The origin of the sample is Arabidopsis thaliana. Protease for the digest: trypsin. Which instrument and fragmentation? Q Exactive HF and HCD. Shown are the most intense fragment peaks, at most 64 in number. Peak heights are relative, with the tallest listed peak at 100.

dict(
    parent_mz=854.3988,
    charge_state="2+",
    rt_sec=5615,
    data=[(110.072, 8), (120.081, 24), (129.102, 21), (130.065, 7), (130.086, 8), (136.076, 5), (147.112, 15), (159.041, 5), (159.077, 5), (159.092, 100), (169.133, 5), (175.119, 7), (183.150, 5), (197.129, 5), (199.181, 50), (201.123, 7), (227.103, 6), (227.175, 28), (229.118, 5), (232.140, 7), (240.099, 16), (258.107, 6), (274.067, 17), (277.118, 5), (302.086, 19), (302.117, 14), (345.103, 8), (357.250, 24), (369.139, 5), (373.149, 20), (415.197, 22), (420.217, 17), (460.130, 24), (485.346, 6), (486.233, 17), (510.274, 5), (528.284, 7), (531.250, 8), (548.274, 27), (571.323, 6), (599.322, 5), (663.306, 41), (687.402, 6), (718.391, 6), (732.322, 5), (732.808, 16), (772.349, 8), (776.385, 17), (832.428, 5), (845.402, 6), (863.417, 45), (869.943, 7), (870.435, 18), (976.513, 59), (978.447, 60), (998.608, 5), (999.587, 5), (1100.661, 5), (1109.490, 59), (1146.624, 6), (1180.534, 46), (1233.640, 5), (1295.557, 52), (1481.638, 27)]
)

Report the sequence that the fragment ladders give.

With a charge of 2+, the precursor at m/z 854.3988 amounts to 1706.783 Da as a neutral molecule.

y series from the C-terminal end, starting value H2O + H+ (19.018):
y1 175.119: +156.101 = R
y2 232.140: +57.021 = G
y4 420.217: +188.077 = a gap (could be G + M, or S + T, in either order)
y5 548.274: +128.057 = Q
y6 663.306: +115.032 = D
y7 776.385: +113.079 = L/I
y8 863.417: +87.032 = S
y9 978.447: +115.030 = D
y10 1109.490: +131.043 = M
y11 1180.534: +71.044 = A
y12 1295.557: +115.023 = D
y13 1481.638: +186.081 = W
From the last y ion to the intact peptide (MH+): 226.15 = possibly L/I + L/I

The b series goes from the N-terminus, and its starting value is a proton (1.007):
b2 227.175: +226.168 = possibly L/I + L/I
b4 528.284: +301.109 = a gap (could be D + W, in either order)
b5 599.322: +71.038 = A
b7 845.402: +246.080 = a gap (could be D + M, in either order)

So far the sequence reads {226.168}WDAMDSLDQ{188.077}GR, with masses in place of the unread parts. I and L are not distinguished.

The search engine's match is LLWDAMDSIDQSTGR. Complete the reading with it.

LL accounts for the 226.168 gap (calc. 226.168).
ST accounts for the 188.077 gap (calc. 188.080).
Calculated mass 1706.793 Da; observed 1706.783 Da.

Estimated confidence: 0.90
Annotated peaks: TG internal 159.077; imm. W 159.092; y1 175.119; a2 199.181; SI internal 201.123; b2 227.175; ID internal 229.118; y2 232.140; WDA internal 373.149; LWD internal 415.197; y4 420.217; LWDA internal 486.233; b4-H2O 510.274; b4 528.284; y5-NH3 531.250; y5 548.274; a5 571.323; b5 599.322; y6 663.306; y13-H2O^2+ 732.322; y13-NH3^2+ 732.808; y7 776.385; b7 845.402; y8 863.417; y9 978.447; y10 1109.490; y11 1180.534; y12 1295.557; y13 1481.638